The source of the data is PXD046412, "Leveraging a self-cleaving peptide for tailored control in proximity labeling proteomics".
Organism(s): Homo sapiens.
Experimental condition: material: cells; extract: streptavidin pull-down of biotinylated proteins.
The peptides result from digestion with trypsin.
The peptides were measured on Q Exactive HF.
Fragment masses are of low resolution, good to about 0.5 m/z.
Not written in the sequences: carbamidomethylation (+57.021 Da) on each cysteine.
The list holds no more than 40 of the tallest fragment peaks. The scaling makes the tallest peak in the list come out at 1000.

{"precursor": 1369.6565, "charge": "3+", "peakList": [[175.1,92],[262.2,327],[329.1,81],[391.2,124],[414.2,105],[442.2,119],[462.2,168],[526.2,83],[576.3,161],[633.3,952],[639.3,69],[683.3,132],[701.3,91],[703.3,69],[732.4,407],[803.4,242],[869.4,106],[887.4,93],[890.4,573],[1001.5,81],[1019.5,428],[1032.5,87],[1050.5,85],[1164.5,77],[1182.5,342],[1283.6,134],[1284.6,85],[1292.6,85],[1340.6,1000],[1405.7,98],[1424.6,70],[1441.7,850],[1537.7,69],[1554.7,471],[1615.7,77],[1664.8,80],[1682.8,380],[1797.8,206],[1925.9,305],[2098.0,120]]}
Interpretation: no peptide assigned
Observed mass: 4105.948 Da